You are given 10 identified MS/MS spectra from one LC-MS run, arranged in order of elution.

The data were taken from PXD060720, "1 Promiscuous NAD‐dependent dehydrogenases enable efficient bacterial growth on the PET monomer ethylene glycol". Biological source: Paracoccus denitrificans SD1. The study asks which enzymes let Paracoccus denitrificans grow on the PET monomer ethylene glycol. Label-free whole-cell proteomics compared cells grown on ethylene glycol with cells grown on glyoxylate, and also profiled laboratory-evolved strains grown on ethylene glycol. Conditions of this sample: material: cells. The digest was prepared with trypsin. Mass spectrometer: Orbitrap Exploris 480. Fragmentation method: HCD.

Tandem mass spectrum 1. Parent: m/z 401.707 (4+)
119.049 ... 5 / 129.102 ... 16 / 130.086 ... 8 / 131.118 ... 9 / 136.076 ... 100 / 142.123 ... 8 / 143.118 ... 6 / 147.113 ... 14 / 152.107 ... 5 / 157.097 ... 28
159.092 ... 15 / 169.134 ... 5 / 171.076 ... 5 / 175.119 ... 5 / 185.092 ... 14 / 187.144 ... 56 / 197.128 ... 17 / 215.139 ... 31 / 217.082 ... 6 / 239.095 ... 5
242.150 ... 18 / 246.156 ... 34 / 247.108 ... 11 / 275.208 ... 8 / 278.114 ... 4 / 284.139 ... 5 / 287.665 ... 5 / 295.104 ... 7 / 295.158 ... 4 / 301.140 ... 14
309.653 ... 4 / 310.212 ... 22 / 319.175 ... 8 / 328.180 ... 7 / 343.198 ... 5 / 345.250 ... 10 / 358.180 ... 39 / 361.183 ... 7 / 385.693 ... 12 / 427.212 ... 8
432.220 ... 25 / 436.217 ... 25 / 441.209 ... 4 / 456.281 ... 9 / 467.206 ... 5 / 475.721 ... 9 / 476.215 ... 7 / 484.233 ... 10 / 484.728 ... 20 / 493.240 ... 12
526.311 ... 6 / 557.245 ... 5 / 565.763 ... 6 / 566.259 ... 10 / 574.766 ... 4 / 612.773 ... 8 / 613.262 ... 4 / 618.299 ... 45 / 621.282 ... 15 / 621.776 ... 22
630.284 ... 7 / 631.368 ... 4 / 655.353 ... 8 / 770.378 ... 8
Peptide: LTLQYNTDENHKK
Probability: 99%
Not ruled out: n/a
Modified residues: none | Calculated monoisotopic mass: 1602.8002 Da | Matched intensity: 53% | Bond coverage: 9 of 12
Fragment annotation: y1-H2O (129.102), y1-NH3 (130.086), Imm-Y (136.076), y1 (147.113), a2 (187.144), b2-H2O (197.128), b2 (215.139), internal TD (217.082), internal LQ (242.150), y2 (275.208), internal YN (278.114), b3-H2O (310.212), y5-H2O++ (319.175), y5++ (328.180), internal TLQ (343.198), y6++ (385.693), y7-H2O++ (427.212), y7++ (436.217), b4 (456.281), y8-H2O++ (484.233), y8-NH3++ (484.728), y8++ (493.240), y4 (526.311), y9-H2O++ (565.763), y9-NH3++ (566.259), y9++ (574.766), y10-NH3++ (630.284), y5 (655.353), y6 (770.378)

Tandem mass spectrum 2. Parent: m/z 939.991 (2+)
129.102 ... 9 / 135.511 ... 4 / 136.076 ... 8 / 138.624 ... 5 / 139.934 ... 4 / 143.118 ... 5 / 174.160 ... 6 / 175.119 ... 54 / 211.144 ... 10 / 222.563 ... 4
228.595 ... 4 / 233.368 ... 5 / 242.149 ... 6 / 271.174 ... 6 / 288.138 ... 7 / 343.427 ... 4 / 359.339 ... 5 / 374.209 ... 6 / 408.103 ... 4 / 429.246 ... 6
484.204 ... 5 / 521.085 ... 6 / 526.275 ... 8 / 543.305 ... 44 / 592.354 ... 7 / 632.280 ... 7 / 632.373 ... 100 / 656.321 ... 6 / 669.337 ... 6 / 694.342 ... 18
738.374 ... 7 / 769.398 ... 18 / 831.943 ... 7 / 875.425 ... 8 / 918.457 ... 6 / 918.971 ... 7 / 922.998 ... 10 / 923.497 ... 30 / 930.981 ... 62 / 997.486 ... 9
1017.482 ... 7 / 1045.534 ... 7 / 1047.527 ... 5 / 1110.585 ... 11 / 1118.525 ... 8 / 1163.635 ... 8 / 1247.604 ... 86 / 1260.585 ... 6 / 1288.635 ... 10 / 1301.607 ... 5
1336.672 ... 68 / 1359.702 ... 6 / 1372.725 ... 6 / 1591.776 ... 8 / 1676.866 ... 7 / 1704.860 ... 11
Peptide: LCAVRPELYSDSVSAIR
Probability: 90%
Not ruled out: n/a
Protein: L-aspartate--glyoxylate aminotransferase (bhcA, A1B8Z3) | Taxon: Paracoccus denitrificans
Fragment annotation: Imm-Y (136.076), y1 (175.119), y2-NH3 (271.174), b3 (288.138), y4-NH3 (429.246), b5-NH3 (526.275), b5 (543.305), y6 (632.373), y13-NH3++ (738.374), b7 (769.398), y15++ (831.943), precursor-H2O++ (930.981), y9 (997.486), b9 (1045.534), y10 (1110.585), b11 (1247.604), y12 (1336.672), b15 (1591.776), a16 (1676.866), b16 (1704.860)

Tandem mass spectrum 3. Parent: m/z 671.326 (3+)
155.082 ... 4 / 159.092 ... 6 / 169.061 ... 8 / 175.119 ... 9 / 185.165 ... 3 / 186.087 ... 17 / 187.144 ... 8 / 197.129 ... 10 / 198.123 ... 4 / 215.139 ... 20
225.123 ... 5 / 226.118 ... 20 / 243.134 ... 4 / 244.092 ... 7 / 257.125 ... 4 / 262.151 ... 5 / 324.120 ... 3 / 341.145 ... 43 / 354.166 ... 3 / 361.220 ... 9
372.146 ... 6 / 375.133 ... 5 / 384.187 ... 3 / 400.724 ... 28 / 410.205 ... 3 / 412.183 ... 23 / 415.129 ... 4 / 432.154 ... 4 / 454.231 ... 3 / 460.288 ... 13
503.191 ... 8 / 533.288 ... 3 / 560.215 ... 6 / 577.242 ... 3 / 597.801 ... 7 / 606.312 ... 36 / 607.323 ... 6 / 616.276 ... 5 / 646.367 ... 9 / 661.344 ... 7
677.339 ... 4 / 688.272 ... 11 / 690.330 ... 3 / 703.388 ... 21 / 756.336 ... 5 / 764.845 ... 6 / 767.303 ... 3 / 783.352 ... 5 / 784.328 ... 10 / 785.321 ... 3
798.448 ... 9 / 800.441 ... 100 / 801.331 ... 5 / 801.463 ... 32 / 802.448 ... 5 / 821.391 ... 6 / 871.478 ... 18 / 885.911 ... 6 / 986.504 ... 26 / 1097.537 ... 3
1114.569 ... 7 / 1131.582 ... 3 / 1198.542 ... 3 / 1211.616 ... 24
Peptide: GQMDQQIPQDAPGWVVSR
Probability: 99%
Not ruled out: n/a
Modified residues: none | Calculated monoisotopic mass: 2010.9582 Da | Matched intensity: 73% | Bond coverage: 15 of 17 | Protein: Colicin V production protein (Pden_3940, A1B912) | Taxon: Paracoccus denitrificans
Fragment annotation: internal PG (155.082), Imm-W (159.092), b2-NH3 (169.061), y1 (175.119), b2 (186.087), internal PQ-CO (198.123), internal PQ (226.118), internal DQ (244.092), internal QQ (257.125), y2 (262.151), internal PQD (341.145), y3 (361.220), internal QMD (375.133), y7++ (400.724), internal PQDA (412.183), b4-NH3 (415.129), b4 (432.154), internal IPQD (454.231), y4 (460.288), internal QMDQ (503.191), b5 (560.215), y11-NH3++ (597.801), y11++ (606.312), y5 (646.367), b6 (688.272), y6 (703.388), b7-H2O (783.352), b7-NH3 (784.328), y7 (800.441), y8 (871.478), y9 (986.504), y10-NH3 (1097.537), y10 (1114.569), y11 (1211.616)

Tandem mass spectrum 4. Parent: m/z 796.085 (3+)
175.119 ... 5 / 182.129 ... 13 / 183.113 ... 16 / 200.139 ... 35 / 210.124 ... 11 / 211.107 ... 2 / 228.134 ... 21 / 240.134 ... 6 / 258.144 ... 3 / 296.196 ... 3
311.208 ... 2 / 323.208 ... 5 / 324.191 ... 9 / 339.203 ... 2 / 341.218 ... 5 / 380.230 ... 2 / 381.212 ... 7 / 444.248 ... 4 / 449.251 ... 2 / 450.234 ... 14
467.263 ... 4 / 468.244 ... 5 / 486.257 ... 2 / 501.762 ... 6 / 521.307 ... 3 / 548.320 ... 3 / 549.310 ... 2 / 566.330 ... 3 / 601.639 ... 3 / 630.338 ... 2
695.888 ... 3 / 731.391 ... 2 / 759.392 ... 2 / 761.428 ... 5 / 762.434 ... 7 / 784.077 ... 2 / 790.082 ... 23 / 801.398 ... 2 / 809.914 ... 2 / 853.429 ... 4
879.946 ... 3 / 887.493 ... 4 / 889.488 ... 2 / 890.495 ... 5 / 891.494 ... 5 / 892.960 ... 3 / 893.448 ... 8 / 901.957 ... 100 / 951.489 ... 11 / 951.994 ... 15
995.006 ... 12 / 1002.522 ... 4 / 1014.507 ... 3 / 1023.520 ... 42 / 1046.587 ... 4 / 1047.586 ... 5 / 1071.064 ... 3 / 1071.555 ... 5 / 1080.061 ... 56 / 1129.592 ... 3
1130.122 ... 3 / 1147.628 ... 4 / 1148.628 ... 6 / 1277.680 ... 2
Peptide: QVLGSVPSTTVLSDDRTPLMNR
Probability: 99%
Not ruled out: n/a
Modified residues: none | Calculated monoisotopic mass: 2385.2322 Da | Matched intensity: 79% | Bond coverage: 14 of 21 | Protein: Protease FtsH subunit HflC (Pden_3671, A1B894) | Taxon: Paracoccus denitrificans
Fragment annotation: y1 (175.119), a2 (200.139), b2-H2O (210.124), b2-NH3 (211.107), b2 (228.134), internal LGS-H2O (240.134), internal LGS (258.144), b3-H2O (323.208), b3-NH3 (324.191), b3 (341.218), b4-H2O (380.230), b4-NH3 (381.212), y7++ (444.248), b5-H2O (467.263), b5-NH3 (468.244), internal PSTTV (486.257), y8++ (501.762), b6-H2O (566.330), y5 (630.338), y6 (731.391), y13++ (759.392), precursor-H2O+++ (790.082), y14-NH3++ (801.398), y14++ (809.914), y15++ (853.429), y7 (887.493), y16-H2O++ (892.960), y16-NH3++ (893.448), y16++ (901.957), y17++ (951.489), y17++ isotope (951.994), y18++ (995.006), y8 (1002.522), y19-H2O++ (1014.507), y19++ (1023.520), y20-H2O++ (1071.064), y20-NH3++ (1071.555), y20++ (1080.061), y21++ (1129.592)

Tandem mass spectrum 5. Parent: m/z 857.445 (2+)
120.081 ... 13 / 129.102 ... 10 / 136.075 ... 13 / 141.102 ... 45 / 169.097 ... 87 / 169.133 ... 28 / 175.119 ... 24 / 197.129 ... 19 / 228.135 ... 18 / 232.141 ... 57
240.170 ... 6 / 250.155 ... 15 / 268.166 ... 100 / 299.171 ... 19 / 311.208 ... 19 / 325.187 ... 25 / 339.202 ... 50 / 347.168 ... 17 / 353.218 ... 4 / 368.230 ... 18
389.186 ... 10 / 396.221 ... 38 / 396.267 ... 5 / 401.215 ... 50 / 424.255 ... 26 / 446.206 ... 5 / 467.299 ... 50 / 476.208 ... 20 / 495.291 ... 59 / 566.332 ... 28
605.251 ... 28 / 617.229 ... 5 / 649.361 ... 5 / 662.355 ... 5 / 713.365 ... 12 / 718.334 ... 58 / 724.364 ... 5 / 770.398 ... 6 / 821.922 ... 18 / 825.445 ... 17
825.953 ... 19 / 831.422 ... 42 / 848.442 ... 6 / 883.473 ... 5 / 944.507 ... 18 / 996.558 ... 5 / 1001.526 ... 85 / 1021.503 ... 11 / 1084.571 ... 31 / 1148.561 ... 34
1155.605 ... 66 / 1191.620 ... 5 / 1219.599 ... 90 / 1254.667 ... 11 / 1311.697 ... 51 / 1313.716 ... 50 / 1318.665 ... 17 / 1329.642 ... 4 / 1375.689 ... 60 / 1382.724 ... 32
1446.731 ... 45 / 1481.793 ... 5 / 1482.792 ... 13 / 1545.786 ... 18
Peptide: APVAGVAM[Oxidation]GLILEEDGR
Probability: 99%
Not ruled out: n/a
Modified residues: oxidation on M8 | Calculated monoisotopic mass: 1712.8767 Da | Matched intensity: 88% | Bond coverage: 16 of 16 | Protein: Polyribonucleotide nucleotidyltransferase (pnp, A1B5P9) | Taxon: Paracoccus denitrificans
Fragment annotation: a2 (141.102), b2 (169.097), internal PV-CO (169.133), y1 (175.119), internal PV (197.129), internal VAG (228.135), y2 (232.141), a3 (240.170), b3-H2O (250.155), b3 (268.166), internal AGVA (299.171), a4 (311.208), internal PVAG (325.187), b4 (339.202), y3 (347.168), a5 (368.230), internal AM[Oxidation]GL (389.186), b5 (396.221), internal PVAGV (424.255), a6 (467.299), y4 (476.208), b6 (495.291), b7 (566.332), y5 (605.251), b8 (713.365), y6 (718.334), y16++ (821.922), precursor-CH4SO++ (825.445), precursor-CH4SO++ isotope (825.953), y7 (831.422), precursor-H2O++ (848.442), b10 (883.473), y8 (944.507), b11 (996.558), y9 (1001.526), y10-CH4SO (1084.571), y10 (1148.561), y11-CH4SO (1155.605), y11 (1219.599), y12-CH4SO (1254.667), y13-CH4SO (1311.697), y12 (1318.665), y13 (1375.689), y14-CH4SO (1382.724), y14 (1446.731), y15-CH4SO (1481.793), y15 (1545.786)

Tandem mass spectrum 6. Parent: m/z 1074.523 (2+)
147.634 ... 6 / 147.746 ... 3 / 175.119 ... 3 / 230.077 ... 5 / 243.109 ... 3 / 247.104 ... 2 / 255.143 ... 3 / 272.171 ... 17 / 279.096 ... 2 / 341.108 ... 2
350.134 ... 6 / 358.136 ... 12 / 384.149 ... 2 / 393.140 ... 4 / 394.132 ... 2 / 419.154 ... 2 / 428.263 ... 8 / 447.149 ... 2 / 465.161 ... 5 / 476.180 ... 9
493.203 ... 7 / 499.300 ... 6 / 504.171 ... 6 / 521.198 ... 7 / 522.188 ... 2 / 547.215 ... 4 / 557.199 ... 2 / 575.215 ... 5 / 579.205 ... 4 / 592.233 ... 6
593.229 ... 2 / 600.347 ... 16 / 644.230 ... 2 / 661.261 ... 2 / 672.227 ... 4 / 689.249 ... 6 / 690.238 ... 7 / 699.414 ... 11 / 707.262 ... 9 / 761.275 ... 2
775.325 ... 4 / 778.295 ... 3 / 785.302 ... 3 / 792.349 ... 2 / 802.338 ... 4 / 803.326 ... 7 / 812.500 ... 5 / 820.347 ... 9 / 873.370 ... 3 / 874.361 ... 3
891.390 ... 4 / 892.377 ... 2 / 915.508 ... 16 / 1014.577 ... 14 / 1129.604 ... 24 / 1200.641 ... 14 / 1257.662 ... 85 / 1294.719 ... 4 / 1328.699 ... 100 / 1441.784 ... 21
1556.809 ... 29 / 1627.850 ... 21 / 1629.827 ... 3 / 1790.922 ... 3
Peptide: GANDYADIAGADVCIVTAGVPR
Probability: 90%
Not ruled out: n/a
Protein: Malate dehydrogenase (mdh, A1AZH9) | Taxon: Paracoccus denitrificans
Fragment annotation: y1 (175.119), internal ND (230.077), b3 (243.109), y2-NH3 (255.143), y2 (272.171), internal DY (279.096), b4-NH3 (341.108), internal DYA (350.134), b4 (358.136), internal NDY (393.140), y4 (428.263), internal DYAD (465.161), a5 (493.203), y5 (499.300), b5-NH3 (504.171), b5 (521.198), b6-NH3 (575.215), b6 (592.233), y6 (600.347), b7-H2O (689.249), b7-NH3 (690.238), y7 (699.414), b7 (707.262), a8 (792.349), b8-H2O (802.338), b8-NH3 (803.326), y8 (812.500), b8 (820.347), b9-H2O (873.370), b9-NH3 (874.361), b9 (891.390), y9 (915.508), y10 (1014.577), y11 (1129.604), y12 (1200.641), y13 (1257.662), y14 (1328.699), y15 (1441.784), y16 (1556.809), y17 (1627.850), y18 (1790.922)

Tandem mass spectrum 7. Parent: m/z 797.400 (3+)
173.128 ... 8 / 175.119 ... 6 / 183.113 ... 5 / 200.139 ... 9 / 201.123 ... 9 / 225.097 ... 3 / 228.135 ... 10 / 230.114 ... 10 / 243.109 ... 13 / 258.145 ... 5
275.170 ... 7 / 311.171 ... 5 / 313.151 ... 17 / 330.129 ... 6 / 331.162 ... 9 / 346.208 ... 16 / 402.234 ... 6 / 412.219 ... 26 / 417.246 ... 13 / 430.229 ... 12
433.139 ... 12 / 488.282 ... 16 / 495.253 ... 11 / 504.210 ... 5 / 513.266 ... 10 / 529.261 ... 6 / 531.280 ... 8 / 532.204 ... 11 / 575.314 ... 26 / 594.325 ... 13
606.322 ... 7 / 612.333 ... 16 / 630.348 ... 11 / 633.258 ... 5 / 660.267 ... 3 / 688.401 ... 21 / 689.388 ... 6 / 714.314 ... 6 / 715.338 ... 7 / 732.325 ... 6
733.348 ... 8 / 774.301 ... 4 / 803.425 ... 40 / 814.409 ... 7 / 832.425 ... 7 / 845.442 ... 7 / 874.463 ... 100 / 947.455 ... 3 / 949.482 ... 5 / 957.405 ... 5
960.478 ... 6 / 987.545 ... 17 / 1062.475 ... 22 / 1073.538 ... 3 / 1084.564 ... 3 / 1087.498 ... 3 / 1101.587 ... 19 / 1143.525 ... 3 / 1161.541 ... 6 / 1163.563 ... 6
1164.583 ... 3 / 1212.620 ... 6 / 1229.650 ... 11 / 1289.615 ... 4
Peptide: TGATVTVCVDDVQNIADLSAAAQK
Probability: 90%
Not ruled out: n/a
Protein: 3-hydroxy-D-aspartate aldolase (bhcC, A1B8Z1) | Taxon: Paracoccus denitrificans
Fragment annotation: internal TV-CO (173.128), internal TV-H2O (183.113), internal VQ-CO (200.139), internal TV (201.123), internal VQ (228.135), b3 (230.114), internal QN (243.109), y2-NH3 (258.145), y2 (275.170), b4-H2O (313.151), internal VDD (330.129), b4 (331.162), y3 (346.208), a5 (402.234), b5-H2O (412.219), y4 (417.246), b5 (430.229), internal CVDD (433.139), y5 (488.282), b6-H2O (513.266), b6 (531.280), y6 (575.314), y12-H2O++ (606.322), b7-H2O (612.333), b7 (630.348), y7 (688.401), b8-H2O (715.338), b8 (733.348), y8 (803.425), b9-H2O (814.409), b9 (832.425), y9 (874.463), b10 (947.455), y10 (987.545), b11 (1062.475), y11-NH3 (1084.564), y11 (1101.587), b12-H2O (1143.525), b12 (1161.541), y12-NH3 (1212.620), y12 (1229.650), b13 (1289.615)

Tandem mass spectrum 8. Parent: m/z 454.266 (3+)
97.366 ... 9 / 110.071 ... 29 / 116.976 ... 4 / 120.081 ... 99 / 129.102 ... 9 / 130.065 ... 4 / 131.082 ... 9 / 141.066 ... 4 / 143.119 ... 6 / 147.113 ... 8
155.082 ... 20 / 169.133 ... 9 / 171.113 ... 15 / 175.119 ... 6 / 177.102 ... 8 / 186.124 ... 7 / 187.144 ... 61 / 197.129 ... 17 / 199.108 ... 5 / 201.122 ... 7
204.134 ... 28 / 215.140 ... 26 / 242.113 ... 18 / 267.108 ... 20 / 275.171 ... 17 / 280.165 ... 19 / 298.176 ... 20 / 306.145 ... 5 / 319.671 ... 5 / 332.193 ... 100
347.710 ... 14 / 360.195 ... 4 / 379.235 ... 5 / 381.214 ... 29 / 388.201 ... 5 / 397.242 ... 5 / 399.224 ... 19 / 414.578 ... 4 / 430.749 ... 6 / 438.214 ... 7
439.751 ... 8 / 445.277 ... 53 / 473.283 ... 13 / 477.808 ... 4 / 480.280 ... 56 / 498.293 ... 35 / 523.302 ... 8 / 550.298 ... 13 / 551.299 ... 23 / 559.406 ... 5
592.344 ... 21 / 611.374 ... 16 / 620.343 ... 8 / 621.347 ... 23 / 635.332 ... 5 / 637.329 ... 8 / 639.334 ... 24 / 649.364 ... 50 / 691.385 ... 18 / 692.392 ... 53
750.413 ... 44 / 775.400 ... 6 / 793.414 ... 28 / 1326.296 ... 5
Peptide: TPVTVITGFLGAGK
Probability: 99%
Not ruled out: n/a
Modified residues: none | Calculated monoisotopic mass: 1359.7762 Da | Matched intensity: 65% | Bond coverage: 12 of 13 | Protein: Cobalamin biosynthesis protein CobW (Pden_2531, A1B524) | Taxon: Paracoccus denitrificans
Fragment annotation: Imm-F (120.081), y1-H2O (129.102), y1 (147.113), internal PV-CO (169.133), a2 (171.113), y2-H2O (186.124), internal IT-CO (187.144), internal PV (197.129), b2 (199.108), internal VT (201.122), y2 (204.134), internal IT (215.140), y3 (275.171), b3-H2O (280.165), b3 (298.176), internal TGF (306.145), y4 (332.193), b4-H2O (381.214), internal PVTV (397.242), b4 (399.224), y5 (445.277), b5-H2O (480.280), b5 (498.293), y11-H2O++ (523.302), y6 (592.344), b6 (611.374), y7 (649.364), y8 (750.413)

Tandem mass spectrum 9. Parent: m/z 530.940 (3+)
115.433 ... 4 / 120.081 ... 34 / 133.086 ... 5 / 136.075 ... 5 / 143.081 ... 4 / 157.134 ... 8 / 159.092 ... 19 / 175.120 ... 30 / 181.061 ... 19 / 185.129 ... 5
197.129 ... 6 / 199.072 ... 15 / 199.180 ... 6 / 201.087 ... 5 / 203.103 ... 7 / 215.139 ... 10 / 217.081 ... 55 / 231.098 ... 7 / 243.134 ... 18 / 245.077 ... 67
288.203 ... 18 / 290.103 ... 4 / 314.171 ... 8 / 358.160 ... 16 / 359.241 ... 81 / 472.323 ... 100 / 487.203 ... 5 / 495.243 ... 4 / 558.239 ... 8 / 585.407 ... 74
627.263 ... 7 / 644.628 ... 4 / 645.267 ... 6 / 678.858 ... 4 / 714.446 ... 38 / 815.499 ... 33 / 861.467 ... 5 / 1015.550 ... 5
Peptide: DELEASMTELLALR
Probability: 99%
Not ruled out: n/a
Modified residues: none | Calculated monoisotopic mass: 1589.7971 Da | Matched intensity: 81% | Bond coverage: 12 of 13 | Protein: Transcriptional regulator, MerR family (Pden_2866, A1B606) | Taxon: Paracoccus denitrificans
Fragment annotation: internal LA-CO (157.134), y1 (175.120), internal LA (185.129), internal EA (201.087), internal TE-CO (203.103), internal EL-CO (215.139), a2 (217.081), internal TE (231.098), internal EL (243.134), b2 (245.077), y2 (288.203), internal LEA (314.171), b3 (358.160), y3 (359.241), y4 (472.323), b4 (487.203), b5 (558.239), y5 (585.407), b6-H2O (627.263), b6 (645.267), y6 (714.446), y7 (815.499), y9-H2O (1015.550)

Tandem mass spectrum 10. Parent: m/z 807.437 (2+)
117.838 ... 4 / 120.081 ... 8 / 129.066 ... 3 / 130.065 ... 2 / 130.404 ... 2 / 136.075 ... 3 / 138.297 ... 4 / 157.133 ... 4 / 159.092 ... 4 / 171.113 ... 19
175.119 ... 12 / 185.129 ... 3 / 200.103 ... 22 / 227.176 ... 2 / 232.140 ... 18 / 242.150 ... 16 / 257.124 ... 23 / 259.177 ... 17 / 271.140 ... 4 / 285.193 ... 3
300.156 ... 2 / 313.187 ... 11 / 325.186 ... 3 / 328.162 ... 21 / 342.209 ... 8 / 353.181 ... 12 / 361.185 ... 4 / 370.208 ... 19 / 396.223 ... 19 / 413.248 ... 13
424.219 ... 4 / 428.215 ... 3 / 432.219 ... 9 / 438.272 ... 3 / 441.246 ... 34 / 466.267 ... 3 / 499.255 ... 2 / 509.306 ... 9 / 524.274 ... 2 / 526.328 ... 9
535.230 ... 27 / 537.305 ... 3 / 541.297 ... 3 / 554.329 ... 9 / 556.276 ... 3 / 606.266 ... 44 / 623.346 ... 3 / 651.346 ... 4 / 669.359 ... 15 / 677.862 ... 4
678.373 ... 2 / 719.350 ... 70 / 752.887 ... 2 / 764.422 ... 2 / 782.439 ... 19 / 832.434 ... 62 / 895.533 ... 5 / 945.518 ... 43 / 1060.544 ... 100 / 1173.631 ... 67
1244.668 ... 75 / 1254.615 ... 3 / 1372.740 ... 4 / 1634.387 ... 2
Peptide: LGAQALDLILACAEGR
Probability: 90%
Not ruled out: n/a
Protein: Phosphoribosylamine--glycine ligase (purD, A1B9A1) | Taxon: Paracoccus denitrificans
Fragment annotation: internal GA (129.066), internal AL-CO (157.133), b2 (171.113), y1 (175.119), internal AL (185.129), internal AQ (200.103), internal LI (227.176), y2 (232.140), b3 (242.150), internal GAQ (257.124), internal AQA (271.140), internal ALD (300.156), internal QAL (313.187), internal GAQA (328.162), b4-NH3 (353.181), y3 (361.185), b4 (370.208), a5 (413.248), b5-NH3 (424.219), internal QALD (428.215), y4 (432.219), b5 (441.246), y5 (535.230), b6-NH3 (537.305), b6 (554.329), y6 (606.266), b7-H2O (651.346), b7 (669.359), y13-H2O++ (677.862), y7 (719.350), b8 (782.439), y8 (832.434), b9 (895.533), y9 (945.518), y10 (1060.544), y11 (1173.631), y12 (1244.668)